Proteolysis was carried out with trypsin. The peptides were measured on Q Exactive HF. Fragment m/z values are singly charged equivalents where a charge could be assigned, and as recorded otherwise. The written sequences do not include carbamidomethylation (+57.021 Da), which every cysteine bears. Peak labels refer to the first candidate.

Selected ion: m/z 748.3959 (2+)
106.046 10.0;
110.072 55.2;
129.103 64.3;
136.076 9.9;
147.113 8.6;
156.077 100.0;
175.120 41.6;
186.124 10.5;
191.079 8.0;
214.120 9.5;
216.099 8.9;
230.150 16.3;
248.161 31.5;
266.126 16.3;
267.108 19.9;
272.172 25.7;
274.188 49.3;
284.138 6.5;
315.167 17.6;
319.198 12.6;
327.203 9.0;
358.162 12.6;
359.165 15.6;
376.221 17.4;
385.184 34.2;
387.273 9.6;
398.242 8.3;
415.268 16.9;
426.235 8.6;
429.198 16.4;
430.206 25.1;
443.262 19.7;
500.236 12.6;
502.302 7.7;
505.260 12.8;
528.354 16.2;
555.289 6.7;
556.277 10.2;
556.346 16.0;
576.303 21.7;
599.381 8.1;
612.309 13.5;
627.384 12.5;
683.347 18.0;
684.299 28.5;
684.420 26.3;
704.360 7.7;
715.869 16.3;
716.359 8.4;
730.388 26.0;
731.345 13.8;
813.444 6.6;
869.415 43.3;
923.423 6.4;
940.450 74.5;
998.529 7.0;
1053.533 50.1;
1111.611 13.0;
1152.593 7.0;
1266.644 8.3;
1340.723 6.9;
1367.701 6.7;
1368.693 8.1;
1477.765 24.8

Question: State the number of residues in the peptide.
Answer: It has 15 residues.

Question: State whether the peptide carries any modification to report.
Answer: No, none.

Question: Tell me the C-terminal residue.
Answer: H (histidine).

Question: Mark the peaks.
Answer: {"110.072": "H immonium", "156.077": "y1", "186.124": "NV-CO internal", "214.120": "NV internal", "216.099": "TN internal", "230.150": "b2", "266.126": "y2-H2O", "267.108": "y2-NH3", "284.138": "y2", "315.167": "TNV internal", "327.203": "NVI internal", "385.184": "y3", "398.242": "NVIA internal", "415.268": "a4", "426.235": "b4-NH3", "443.262": "b4", "528.354": "a5", "555.289": "y5", "556.346": "b5", "612.309": "y6", "627.384": "b6", "683.347": "y7", "813.444": "b8", "869.415": "y9", "923.423": "y10-NH3", "940.450": "y10", "998.529": "b11", "1053.533": "y11", "1111.611": "b12", "1152.593": "y12", "1266.644": "y13", "1340.723": "b14", "1367.701": "y14", "1368.693": "y14 13C"}

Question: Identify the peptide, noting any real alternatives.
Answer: KTNVIAGEAGGITQH, probability 0.99

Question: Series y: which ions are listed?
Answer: y1, y2, y3, y5, y6, y7, y9, y10, y11, y12, y13 and y14.

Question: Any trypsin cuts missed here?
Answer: 1 left uncut: after K1.